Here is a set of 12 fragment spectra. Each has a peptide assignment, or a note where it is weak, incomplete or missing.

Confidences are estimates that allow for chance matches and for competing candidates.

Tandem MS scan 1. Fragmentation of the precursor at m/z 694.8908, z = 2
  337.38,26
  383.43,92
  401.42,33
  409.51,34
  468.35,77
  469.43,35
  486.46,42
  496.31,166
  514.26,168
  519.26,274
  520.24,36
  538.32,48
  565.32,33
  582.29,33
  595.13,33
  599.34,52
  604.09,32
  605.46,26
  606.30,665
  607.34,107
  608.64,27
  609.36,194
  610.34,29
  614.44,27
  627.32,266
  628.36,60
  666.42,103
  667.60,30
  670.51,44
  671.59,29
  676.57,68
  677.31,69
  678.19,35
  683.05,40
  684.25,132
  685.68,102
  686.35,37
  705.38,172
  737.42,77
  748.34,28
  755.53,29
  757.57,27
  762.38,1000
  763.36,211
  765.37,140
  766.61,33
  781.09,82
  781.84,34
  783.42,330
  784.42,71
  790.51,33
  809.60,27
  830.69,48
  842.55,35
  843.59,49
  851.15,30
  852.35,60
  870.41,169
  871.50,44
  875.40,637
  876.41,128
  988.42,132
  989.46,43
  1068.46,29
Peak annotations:
mz,ion
519.26,y5
606.30,y6 +S
705.38,y7 +V
762.38,y8 +G
875.40,y9 +L
988.42,y10 +I
514.26,b5
627.32,b6 +L
684.25,b7 +G
783.42,b8 +V
870.41,b9 +S
1068.46,b11 +PT
496.31,b5-H2O
609.36,b6-H2O
666.42,b7-H2O
765.37,b8-H2O
852.35,b9-H2O
599.34,a6
685.68,precursor-H2O(2+)
520.24,y5 13C
607.34,y6 13C
628.36,b6 13C
667.60,b7-H2O 13C
763.36,y8 13C
784.42,b8 13C
871.50,b9 13C
876.41,y9 13C
989.46,y10 13C
Top hit: EASLILGVSPTSSK - 0.90

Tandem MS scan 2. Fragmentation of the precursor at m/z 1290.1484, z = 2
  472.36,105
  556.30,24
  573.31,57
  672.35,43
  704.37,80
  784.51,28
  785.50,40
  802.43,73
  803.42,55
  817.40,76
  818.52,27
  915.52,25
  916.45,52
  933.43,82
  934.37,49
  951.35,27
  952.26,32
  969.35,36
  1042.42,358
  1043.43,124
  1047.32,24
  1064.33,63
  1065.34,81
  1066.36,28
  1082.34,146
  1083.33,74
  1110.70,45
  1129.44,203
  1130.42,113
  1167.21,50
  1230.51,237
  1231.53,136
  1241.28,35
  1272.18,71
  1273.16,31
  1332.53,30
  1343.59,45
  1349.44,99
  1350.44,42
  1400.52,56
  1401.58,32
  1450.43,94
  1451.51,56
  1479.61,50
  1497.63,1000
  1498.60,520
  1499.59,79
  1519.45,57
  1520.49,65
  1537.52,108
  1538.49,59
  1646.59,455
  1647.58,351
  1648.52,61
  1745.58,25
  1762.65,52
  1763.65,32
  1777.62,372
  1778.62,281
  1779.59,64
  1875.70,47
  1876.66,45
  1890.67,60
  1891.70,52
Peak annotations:
mz,ion
472.36,y4
573.31,y5 +T
704.37,y6 +M
817.40,y7 +I
1042.42,y10 +PGA
1129.44,y11 +S
1230.51,y12 +T
1343.59,y13 +L
1400.52,y14 +G
1497.63,y15 +P
1646.59,y16 +C(+45.99)
1777.62,y17 +M
1890.67,y18 +I
1167.21,y23(2+)
802.43,b8
933.43,b9 +M
1082.34,b10 +C(+45.99)
1349.44,b13 +PGL
1450.43,b14 +T
1537.52,b15 +S
1762.65,b18 +PGA
1875.70,b19 +I
556.30,y5-NH3
1479.61,y15-H2O
915.52,b9-H2O
916.45,b9-NH3
1064.33,b10-H2O
1065.34,b10-NH3
1332.53,b13-NH3
1519.45,b15-H2O
1520.49,b15-NH3
1745.58,b18-NH3
818.52,y7 13C
934.37,b9 13C
1043.43,y10 13C
1066.36,b10-NH3 13C
1083.33,b10 13C
1130.42,y11 13C
1231.53,y12 13C
1350.44,b13 13C
1401.58,y14 13C
1451.51,b14 13C
1498.60,y15 13C
1538.49,b15 13C
1647.58,y16 13C
1763.65,b18 13C
1778.62,y17 13C
1876.66,b19 13C
1891.70,y18 13C
Top hit: FVLSGANIMC(+45.99)PGLTSPGAIMTPVEK - 0.90

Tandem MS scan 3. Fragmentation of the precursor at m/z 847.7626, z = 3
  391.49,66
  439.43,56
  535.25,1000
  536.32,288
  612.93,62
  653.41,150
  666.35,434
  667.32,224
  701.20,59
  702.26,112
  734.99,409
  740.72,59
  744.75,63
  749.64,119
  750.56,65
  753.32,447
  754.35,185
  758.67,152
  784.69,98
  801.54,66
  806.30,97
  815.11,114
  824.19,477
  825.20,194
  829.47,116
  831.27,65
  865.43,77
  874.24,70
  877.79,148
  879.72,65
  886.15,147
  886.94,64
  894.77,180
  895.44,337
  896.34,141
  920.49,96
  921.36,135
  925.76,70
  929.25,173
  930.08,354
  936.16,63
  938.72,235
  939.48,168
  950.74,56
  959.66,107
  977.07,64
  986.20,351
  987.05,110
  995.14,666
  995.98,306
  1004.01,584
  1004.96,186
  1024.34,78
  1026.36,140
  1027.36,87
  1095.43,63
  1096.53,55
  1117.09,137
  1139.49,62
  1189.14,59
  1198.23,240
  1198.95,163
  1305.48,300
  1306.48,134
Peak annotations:
mz,ion
535.25,y4
666.35,y5 +M
753.32,y6 +S
895.44,y8 +AA
1026.36,y9 +M
1139.49,y10 +L
758.67,b14(2+)
824.19,b15(2+) +M
894.77,b17(2+) +AA
938.72,b18(2+) +S
1004.01,b19(2+) +M
1198.23,b22(2+) +PQY
806.30,y7-H2O
815.11,b15-H2O(2+)
886.15,b17-H2O(2+)
995.14,b19-H2O(2+)
1189.14,b22-H2O(2+)
536.32,y4 13C
667.32,y5 13C
754.35,y6 13C
896.34,y8 13C
1027.36,y9 13C
Top hit: YKPTDATTNPSLILMAASMPQYK - 0.90

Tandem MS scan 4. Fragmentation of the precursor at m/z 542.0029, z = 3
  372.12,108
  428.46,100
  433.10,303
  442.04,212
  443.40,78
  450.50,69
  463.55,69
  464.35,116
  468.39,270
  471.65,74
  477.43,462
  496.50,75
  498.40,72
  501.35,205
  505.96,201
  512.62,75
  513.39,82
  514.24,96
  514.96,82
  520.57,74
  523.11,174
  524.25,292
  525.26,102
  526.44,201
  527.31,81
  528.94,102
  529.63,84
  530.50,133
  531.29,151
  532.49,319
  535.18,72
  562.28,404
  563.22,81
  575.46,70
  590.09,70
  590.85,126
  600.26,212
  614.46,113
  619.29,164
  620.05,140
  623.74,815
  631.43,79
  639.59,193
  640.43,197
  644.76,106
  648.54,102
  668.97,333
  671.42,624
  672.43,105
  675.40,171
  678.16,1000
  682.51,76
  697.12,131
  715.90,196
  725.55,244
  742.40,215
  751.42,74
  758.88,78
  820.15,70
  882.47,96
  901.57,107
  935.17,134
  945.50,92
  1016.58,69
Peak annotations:
mz,ion
501.35,y4
614.46,y5 +L
671.42,y6 +G
742.40,y7 +A
428.46,y8(2+) +I
471.65,y9(2+) +S
682.51,b7
882.47,b9 +SI
442.04,b9(2+)
477.43,b10(2+) +A
505.96,b11(2+) +G
562.28,b12(2+) +L
619.29,b13(2+) +N
668.97,b14(2+) +V
725.55,b15(2+) +L
498.40,y10-H2O(2+)
751.42,b8-H2O
468.39,b10-H2O(2+)
672.43,y6 13C
Top hit: KALLNAASIAGLNVLR - 0.99

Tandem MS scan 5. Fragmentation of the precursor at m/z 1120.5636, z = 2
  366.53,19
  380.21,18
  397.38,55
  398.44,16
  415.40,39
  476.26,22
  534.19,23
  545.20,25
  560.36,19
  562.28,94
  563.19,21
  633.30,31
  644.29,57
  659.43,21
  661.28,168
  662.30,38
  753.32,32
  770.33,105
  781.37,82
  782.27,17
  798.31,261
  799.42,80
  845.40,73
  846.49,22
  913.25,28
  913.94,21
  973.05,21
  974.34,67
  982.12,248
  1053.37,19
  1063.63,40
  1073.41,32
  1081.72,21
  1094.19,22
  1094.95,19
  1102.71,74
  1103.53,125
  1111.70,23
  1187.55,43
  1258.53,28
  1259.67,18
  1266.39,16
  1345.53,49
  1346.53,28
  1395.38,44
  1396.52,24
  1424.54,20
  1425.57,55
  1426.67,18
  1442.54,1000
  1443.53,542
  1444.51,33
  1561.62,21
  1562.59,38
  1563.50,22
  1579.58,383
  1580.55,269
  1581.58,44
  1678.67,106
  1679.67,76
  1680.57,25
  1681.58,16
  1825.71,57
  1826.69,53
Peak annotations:
mz,ion
659.43,y6
845.40,y8 +SV
974.34,y9 +E
1073.41,y10 +V
1187.55,y11 +N
1258.53,y12 +A
1345.53,y13 +S
1442.54,y14 +P
1579.58,y15 +H
1678.67,y16 +V
1825.71,y17 +F
913.25,y17(2+)
1063.63,y19(2+) +YH
562.28,b4
661.28,b5 +V
798.31,b6 +H
1053.37,b9 +PSA
1266.39,b11 +NV
1395.38,b12 +E
1424.54,y14-H2O
1425.57,y14-NH3
1561.62,y15-H2O
1562.59,y15-NH3
545.20,b4-NH3
644.29,b5-NH3
534.19,a4
633.30,a5
770.33,a6
781.37,y15-H2O(2+) or b6-NH3
982.12,b8 or y18(2+)
563.19,b4 13C
662.30,b5 13C
799.42,b6 13C
846.49,y8 13C
1259.67,y12 13C
1346.53,y13 13C
1396.52,b12 13C
1426.67,y14-NH3 13C
1443.53,y14 13C
1580.55,y15 13C
1679.67,y16 13C
1826.69,y17 13C
Top hit: NYHFVHPSANVESVVNGTIR - 0.99

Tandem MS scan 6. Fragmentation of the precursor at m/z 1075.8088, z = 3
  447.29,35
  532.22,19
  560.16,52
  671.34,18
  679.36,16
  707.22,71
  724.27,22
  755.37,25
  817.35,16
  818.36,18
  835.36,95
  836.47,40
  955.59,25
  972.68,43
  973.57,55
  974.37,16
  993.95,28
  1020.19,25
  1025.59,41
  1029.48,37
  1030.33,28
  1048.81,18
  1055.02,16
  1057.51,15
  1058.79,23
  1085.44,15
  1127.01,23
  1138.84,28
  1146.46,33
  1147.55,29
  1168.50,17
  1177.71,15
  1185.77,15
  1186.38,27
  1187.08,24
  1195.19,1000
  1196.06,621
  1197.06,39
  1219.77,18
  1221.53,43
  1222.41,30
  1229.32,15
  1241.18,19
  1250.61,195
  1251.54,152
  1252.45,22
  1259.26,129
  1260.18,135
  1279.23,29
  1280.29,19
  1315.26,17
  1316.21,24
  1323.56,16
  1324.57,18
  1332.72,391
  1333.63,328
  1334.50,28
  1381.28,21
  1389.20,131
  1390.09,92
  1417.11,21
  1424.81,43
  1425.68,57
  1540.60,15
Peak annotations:
mz,ion
973.57,y8
1260.18,y22(2+)
1425.68,y25(2+) +ALF
447.29,b4
560.16,b5 +L
707.22,b6 +F
835.36,b7 +Q
1127.01,b20(2+)
955.59,y8-H2O
1221.53,y10-H2O
1187.08,y21-H2O(2+)
1381.28,y24-H2O(2+)
836.47,b7 13C
974.37,y8 13C
1222.41,y10-H2O 13C
Top hit: C(+45.99)PEALFQPSFLGMEAC(+45.99)GIHETTYNSIM(+15.99)K - 0.70; alternatively C(+45.99)PEALFQPSFLGM(+15.99)EAC(+45.99)GIHETTYNSIMK - 0.20
The peaks do not settle the modification site.

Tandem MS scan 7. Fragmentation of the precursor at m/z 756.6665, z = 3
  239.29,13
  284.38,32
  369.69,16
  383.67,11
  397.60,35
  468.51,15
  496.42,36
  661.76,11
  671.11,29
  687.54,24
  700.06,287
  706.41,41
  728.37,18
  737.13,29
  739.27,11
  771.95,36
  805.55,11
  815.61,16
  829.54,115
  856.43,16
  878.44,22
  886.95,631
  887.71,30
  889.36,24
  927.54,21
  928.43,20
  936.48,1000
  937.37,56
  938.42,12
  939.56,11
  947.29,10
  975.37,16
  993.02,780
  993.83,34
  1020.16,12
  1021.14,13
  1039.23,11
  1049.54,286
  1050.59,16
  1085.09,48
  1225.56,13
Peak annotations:
mz,ion
1225.56,y11
671.11,y12(2+) +D
706.41,y13(2+) +A
771.95,y14(2+) +M
886.95,y16(2+) +DD
936.48,y17(2+) +V
993.02,y18(2+) +L
1049.54,y19(2+) +I
700.06,y19(3+)
1085.09,y20(2+) +A
284.38,b3 +VAI
496.42,b5 +LV
927.54,y17-H2O(2+)
829.54,y15(2+) or a8
Top hit: VAILVDDMADTC(+45.99)GTIC(+45.99)HAAEK - 0.99

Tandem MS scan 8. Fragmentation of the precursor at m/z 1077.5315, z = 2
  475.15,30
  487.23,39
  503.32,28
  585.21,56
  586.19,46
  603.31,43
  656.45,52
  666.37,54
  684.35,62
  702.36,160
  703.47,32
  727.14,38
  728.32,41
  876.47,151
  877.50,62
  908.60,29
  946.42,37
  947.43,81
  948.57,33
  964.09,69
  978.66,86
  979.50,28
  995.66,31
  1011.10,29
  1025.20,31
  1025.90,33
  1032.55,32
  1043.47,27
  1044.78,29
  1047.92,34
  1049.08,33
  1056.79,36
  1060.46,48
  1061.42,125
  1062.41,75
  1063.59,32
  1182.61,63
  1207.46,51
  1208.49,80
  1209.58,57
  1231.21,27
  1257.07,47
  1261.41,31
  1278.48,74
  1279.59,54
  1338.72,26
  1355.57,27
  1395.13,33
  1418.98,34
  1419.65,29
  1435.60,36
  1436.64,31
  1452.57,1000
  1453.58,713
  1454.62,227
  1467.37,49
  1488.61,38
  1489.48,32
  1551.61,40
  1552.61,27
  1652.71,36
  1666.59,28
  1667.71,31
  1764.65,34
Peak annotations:
mz,ion
503.32,y4
666.37,y5 +Y
876.47,y7 +PI
947.43,y8 +A
1061.42,y9 +N
1208.49,y10 +F
1355.57,y11 +F
1452.57,y12 +P
1551.61,y13 +V
603.31,b5
702.36,b6 +V
946.42,b8 +PF
1207.46,b10 +FN
1278.48,b11 +A
1488.61,b13 +PI
1764.65,b15 +YL
1043.47,y9-H2O
1435.60,y12-NH3
585.21,b5-H2O
684.35,b6-H2O
1261.41,b11-NH3
703.47,b6 13C
877.50,y7 13C
948.57,y8 13C
1062.41,y9 13C
1209.58,y10 13C
1279.59,b11 13C
1436.64,y12-NH3 13C
1453.58,y12 13C
1489.48,b13 13C
1552.61,y13 13C
Top hit: VQMEDVPFFNAPIYLENK - 0.99

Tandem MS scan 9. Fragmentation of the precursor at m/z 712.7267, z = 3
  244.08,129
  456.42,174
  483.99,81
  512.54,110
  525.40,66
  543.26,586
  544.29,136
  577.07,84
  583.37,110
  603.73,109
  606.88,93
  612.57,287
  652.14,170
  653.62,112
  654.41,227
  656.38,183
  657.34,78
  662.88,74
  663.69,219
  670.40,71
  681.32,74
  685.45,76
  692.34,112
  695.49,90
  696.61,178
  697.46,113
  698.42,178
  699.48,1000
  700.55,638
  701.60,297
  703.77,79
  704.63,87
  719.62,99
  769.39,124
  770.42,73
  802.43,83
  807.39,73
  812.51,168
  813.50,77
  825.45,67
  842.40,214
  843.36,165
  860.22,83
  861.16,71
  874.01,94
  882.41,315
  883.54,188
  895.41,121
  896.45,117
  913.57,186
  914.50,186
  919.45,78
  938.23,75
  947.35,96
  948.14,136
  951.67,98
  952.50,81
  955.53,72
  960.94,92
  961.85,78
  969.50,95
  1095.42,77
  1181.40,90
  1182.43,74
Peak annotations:
mz,ion
699.48,y7
812.51,y8 +I
913.57,y9 +T
882.41,y17(2+)
947.35,y18(2+) +E
244.08,b2 +GW
685.45,b6
895.41,b8 +PI
512.54,b9(2+) +Q
577.07,b10(2+) +E
662.88,b12(2+) +AT
719.62,b13(2+) +I
860.22,b16(2+) +PIA
681.32,y7-H2O
938.23,y18-H2O(2+)
612.57,b11(2+) or y12-H2O(2+)
813.50,y8 13C
Top hit: GWEKPSPIQEATIPIALTGK - 0.99

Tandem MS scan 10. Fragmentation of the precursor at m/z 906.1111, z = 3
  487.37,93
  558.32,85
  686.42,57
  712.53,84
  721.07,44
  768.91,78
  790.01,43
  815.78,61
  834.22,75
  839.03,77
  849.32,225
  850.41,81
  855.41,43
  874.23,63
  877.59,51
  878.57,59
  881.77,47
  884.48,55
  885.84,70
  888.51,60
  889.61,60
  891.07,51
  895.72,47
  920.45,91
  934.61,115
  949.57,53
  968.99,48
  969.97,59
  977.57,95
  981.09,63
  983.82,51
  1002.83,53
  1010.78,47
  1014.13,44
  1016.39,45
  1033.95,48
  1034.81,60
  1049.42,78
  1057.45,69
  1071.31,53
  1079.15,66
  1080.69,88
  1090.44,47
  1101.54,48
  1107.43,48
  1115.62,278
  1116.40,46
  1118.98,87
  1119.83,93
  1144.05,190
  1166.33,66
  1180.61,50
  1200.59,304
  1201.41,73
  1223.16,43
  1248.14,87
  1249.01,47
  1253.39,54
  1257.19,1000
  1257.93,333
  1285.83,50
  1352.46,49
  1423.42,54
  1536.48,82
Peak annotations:
mz,ion
487.37,y5
558.32,y6 +A
686.42,y7 +Q
849.32,y8 +Y
920.45,y9 +A
1049.42,y10 +E
1180.61,y11 +M
1253.39,b11
1352.46,b12 +V
1423.42,b13 +A
712.53,b13(2+)
1536.48,b14 +I
768.91,b14(2+)
934.61,b17(2+) +MEA
1115.62,b20(2+) +YQA
1144.05,b21(2+) +G
1200.59,b22(2+) +L
1257.19,b23(2+) +I
1107.43,b10-H2O
1248.14,b23-H2O(2+)
850.41,y8 13C
Top hit: GEFYNEASNLQVAIMEAYQAGLIGK - 0.90

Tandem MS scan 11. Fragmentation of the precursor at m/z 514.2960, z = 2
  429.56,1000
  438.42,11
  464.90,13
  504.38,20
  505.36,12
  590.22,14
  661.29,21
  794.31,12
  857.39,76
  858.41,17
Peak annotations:
mz,ion
661.29,y6
857.39,y8 +PV
429.56,y8(2+)
858.41,y8 13C
Top hit: VAPVAEQVSK - 0.90

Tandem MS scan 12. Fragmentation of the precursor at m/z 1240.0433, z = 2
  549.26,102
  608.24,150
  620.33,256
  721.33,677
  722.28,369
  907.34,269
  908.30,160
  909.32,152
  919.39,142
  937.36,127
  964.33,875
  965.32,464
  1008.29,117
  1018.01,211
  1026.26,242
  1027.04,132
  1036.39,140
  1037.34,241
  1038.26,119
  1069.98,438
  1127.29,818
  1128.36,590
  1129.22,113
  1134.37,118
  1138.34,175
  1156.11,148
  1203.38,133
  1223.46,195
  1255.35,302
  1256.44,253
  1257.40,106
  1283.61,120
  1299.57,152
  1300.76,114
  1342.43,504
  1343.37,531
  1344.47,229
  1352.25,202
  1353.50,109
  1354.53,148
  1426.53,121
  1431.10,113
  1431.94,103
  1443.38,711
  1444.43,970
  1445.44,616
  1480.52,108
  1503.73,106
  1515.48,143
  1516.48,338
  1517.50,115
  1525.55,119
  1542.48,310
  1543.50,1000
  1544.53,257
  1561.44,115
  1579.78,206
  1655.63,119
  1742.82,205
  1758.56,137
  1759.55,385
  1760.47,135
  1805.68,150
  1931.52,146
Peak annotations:
mz,ion
549.26,y4
620.33,y5 +A
721.33,y6 +T
907.34,y7 +W
964.33,y8 +G
1127.29,y9 +Y
1255.35,y10 +Q
1342.43,y11 +S
1443.38,y12 +T
1542.48,y13 +V
1655.63,y14 +I
937.36,b8
1036.39,b9 +V
1352.25,b12 +TSQ
1515.48,b13 +Y
1758.56,b15 +GW
1426.53,y12-NH3
1525.55,y13-NH3
919.39,b8-H2O
1008.29,a9
722.28,y6 13C
908.30,y7 13C
965.32,y8 13C
1128.36,y9 13C
1256.44,y10 13C
1343.37,y11 13C
Top hit: LVESPC(+45.99)C(+45.99)IVTSQYGWTANMER - 0.90

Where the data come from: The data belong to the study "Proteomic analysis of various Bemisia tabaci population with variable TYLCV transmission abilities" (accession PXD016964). Species of origin: Bemisia tabaci. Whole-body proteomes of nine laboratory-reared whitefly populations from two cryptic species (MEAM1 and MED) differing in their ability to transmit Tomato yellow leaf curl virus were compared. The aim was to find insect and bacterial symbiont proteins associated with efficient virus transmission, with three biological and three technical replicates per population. The sample: material: whole adult insects; medium: cotton seedlings. The digest was prepared with trypsin. Run on LTQ Orbitrap Velos. The fragment scans are low resolution (about ±0.5 m/z).